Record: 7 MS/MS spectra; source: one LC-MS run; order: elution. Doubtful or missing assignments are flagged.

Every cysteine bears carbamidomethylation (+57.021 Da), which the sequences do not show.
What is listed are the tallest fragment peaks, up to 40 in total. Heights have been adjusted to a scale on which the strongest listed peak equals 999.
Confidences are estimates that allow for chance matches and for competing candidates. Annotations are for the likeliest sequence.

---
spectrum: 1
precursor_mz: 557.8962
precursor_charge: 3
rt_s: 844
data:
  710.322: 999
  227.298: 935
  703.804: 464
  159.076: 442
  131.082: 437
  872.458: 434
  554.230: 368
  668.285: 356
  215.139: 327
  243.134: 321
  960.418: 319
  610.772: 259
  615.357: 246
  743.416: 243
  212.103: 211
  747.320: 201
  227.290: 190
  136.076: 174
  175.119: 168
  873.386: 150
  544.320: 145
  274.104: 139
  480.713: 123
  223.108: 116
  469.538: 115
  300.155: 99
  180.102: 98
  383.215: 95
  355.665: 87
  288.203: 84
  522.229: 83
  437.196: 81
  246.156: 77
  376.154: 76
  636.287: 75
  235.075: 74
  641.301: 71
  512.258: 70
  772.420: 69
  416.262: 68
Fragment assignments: 131.082 is a2, 136.076 is immonium Y, 159.076 is b2, 175.119 is y1, 212.103 is b3-H2O, 246.156 is y2, 383.215 is y3, 512.258 is y4, 641.301 is y5
Leading candidate: ASADLM[Dioxidation]SYCEEHAR [40%]
Measured neutral mass: 1670.667 Da

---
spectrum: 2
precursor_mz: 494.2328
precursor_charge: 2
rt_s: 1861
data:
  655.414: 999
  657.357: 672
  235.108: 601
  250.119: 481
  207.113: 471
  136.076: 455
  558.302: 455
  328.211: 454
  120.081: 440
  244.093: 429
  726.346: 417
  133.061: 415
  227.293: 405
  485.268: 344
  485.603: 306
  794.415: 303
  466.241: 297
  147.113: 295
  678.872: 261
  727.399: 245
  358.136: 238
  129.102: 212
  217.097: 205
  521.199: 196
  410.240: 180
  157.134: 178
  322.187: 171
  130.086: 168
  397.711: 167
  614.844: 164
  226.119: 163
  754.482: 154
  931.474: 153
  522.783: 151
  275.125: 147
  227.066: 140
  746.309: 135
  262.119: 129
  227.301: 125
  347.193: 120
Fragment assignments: none
Leading candidate: unidentified
Measured neutral mass: 986.451 Da

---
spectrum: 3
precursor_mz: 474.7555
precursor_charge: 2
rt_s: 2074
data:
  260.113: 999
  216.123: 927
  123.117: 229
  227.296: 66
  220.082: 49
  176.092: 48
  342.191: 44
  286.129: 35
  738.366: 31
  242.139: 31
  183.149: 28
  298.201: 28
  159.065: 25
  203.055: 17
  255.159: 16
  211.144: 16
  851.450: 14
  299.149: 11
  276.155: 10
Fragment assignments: 183.149 is a2, 211.144 is b2, 276.155 is y2, 738.366 is y6, 851.450 is y7
Leading candidate: PLFTVDEK [65%]
Measured neutral mass: 947.496 Da

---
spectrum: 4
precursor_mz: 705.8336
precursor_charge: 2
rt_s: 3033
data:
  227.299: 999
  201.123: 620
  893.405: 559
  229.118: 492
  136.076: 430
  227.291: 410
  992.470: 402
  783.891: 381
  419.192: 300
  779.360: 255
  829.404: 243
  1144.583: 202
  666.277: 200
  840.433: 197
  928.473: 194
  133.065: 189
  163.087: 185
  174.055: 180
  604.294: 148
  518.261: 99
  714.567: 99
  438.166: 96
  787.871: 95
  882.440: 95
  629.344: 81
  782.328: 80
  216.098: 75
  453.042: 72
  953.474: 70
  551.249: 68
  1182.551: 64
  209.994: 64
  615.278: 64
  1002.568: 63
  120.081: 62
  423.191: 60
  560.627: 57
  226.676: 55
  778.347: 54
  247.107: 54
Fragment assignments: 201.123 is a2, 229.118 is b2, 419.192 is b3, 423.191 is y3, 518.261 is b4, 551.249 is y4, 615.278 is b5-NH3, 666.277 is y5, 779.360 is y6, 829.404 is y7-CH4SO, 893.405 is y7, 928.473 is y8-CH4SO, 992.470 is y8, 1182.551 is y9
Leading candidate: DLW[Trp->Kynurenin]VNIDQM[Oxidation]EK [90%]
Precursor error: +2.1 ppm; Measured neutral mass: 1409.653 Da

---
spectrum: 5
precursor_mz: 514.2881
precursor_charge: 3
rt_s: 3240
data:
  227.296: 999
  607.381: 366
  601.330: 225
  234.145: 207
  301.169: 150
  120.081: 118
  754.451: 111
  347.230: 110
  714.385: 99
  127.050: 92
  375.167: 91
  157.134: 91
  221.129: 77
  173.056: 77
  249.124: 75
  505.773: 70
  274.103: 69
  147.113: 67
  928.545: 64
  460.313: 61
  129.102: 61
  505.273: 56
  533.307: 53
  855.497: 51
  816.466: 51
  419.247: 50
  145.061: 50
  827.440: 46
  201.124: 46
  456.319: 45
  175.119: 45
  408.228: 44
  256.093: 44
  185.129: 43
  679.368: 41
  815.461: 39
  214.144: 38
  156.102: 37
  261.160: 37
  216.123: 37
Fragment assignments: 157.134 is a2, 175.119 is y1, 185.129 is b2, 301.169 is y5^2, 533.307 is y9^2, 601.330 is y5, 714.385 is y12^2, 815.461 is y7, 827.440 is b7, 928.545 is y8
Leading candidate: IAW[Trp->Kynurenin]THITIPESLR [85%]
Precursor error: +1.0 ppm; Measured neutral mass: 1539.842 Da

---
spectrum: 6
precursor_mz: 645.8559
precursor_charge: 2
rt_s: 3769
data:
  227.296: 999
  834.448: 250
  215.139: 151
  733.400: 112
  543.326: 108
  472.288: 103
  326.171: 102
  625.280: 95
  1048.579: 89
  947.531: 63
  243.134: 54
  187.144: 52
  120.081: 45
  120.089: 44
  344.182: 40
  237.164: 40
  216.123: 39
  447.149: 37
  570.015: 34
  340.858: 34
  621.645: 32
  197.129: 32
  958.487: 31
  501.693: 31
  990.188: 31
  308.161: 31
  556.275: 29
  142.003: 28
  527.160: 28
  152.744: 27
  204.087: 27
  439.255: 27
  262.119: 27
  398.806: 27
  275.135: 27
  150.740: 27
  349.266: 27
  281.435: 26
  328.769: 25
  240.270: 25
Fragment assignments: 215.139 is a2, 243.134 is b2, 326.171 is b3-H2O, 344.182 is b3, 439.255 is b4-H2O, 472.288 is y4, 543.326 is y5, 733.400 is y6, 834.448 is y7, 947.531 is y8, 1048.579 is y9
Leading candidate: ELTITW[Trp->Kynurenin]APLSR [90%]
Precursor error: -0.5 ppm; Measured neutral mass: 1289.697 Da

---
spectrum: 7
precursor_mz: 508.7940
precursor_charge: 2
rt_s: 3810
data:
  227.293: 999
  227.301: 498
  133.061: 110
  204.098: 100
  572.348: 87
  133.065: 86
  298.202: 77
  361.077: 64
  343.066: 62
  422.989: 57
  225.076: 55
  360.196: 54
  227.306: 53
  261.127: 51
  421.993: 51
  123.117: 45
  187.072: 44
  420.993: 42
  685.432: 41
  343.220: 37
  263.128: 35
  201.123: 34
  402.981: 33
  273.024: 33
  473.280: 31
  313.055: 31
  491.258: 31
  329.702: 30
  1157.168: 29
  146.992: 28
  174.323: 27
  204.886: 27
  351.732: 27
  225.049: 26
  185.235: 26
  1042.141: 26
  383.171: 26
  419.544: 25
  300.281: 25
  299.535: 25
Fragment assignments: 133.061 is y1, 187.072 is y2-NH3, 204.098 is y2, 261.127 is b2, 360.196 is b3, 572.348 is b5, 685.432 is b6
Leading candidate: M[Oxidation]LVVLLQAN [98%]
Precursor error: -0.2 ppm; Measured neutral mass: 1015.573 Da

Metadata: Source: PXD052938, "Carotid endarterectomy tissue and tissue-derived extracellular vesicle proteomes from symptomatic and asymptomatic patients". Organism(s): Homo sapiens. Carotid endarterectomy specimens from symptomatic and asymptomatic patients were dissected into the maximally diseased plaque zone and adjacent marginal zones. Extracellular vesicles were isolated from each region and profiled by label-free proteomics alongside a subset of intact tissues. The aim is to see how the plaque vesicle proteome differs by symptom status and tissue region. Proteins were digested with trypsin. Recorded with HCD fragmentation (instrument: Orbitrap Exploris 480).